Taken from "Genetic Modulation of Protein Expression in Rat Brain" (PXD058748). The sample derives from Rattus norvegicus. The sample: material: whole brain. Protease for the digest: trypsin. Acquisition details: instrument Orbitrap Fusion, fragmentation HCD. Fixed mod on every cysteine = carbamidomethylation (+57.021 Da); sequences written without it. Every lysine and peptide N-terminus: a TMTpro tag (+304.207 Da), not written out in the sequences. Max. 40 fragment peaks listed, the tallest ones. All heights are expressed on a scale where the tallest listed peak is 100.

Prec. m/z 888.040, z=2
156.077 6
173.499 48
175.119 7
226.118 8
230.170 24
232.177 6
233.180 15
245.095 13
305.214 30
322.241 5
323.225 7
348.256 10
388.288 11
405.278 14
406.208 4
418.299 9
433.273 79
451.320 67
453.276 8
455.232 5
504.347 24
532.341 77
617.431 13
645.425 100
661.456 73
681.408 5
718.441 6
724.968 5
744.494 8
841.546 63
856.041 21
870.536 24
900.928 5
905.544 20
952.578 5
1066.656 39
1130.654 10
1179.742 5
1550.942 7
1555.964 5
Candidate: QVLPQPM(ox)PIK
Chance of being right: 98%
Mods: oxidation on M7; Elemental formula: C69[13C]14H141N15[15N]4O20S; Monoisotopic mass: 1774.0672 Da; Share of listed intensity explained: 79%; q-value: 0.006; Source protein: Rabphilin-3A (Rph3a, P47709); Species: Rattus norvegicus
Fragment matches: [(451.320, "y1"), (661.456, "y3"), (905.544, "y5"), (453.276, "y5^2+"), (1130.654, "y7"), (433.273, "b1"), (532.341, "b2"), (645.425, "b3"), (870.536, "b5"), (744.494, "y4-64"), (841.546, "y5-64"), (1066.656, "y7-64"), (1179.742, "y8-64"), (405.278, "a1"), (504.347, "a2"), (617.431, "a3"), (856.041, "precursor-64^2+"), (226.118, "int PQ"), (245.095, "int PM(ox)"), (455.232, "int PM(ox)PI"), (305.214, "cleaved tag")]